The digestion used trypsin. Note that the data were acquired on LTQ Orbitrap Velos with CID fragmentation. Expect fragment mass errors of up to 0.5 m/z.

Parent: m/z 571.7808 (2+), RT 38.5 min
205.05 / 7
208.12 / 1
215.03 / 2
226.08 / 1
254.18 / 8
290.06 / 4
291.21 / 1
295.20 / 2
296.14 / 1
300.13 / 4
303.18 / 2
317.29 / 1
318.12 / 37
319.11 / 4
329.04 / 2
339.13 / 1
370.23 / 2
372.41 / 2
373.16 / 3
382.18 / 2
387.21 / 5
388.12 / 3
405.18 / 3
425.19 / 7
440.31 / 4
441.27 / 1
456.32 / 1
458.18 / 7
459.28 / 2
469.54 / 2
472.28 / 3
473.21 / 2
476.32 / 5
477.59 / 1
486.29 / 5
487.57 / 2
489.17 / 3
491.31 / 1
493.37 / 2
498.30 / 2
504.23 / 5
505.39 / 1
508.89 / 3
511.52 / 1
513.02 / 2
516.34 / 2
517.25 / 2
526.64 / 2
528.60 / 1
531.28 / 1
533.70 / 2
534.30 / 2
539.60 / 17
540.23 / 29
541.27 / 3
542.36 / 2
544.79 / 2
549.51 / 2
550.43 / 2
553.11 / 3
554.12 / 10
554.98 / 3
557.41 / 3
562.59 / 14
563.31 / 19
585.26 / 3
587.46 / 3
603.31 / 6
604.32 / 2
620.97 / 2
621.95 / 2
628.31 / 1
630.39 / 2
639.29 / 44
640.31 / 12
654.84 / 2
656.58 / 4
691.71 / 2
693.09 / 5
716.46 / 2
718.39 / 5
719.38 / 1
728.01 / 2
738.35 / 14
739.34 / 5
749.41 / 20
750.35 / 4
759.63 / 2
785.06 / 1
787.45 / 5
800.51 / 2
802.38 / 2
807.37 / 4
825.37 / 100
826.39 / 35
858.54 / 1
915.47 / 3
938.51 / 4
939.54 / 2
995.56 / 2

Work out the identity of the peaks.
425.19 [y_3], 540.23 [y_4], 639.29 [y_5], 738.35 [y_6], 825.37 [y_7], 938.51 [y_8], 205.05 [b_2], 318.12 [b_3], 405.18 [b_4], 504.23 [b_5], 603.31 [b_6], 718.39 [b_7], 807.37 [y_7-H2O], 300.13 [b_3-H2O], 387.21 [b_4-H2O], 486.29 [b_5-H2O], 585.26 [b_6-H2O], 290.06 [a_3], 562.59 [p-H2O^2+], 505.39 [b_5 M+1], 541.27 [y_4 M+1], 604.32 [b_6 M+1], 640.31 [y_5 M+1], 719.38 [b_7 M+1], 739.34 [y_6 M+1], 826.39 [y_7 M+1], 939.54 [y_8 M+1]

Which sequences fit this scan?
M(ox)GISVVDSYR, probability 99%

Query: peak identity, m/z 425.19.
Ion y_3 is the peak at m/z 425.19: the last 3 residues (SYR), charge 1+.

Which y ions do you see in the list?
y3, y4, y5, y6, y7 and y8.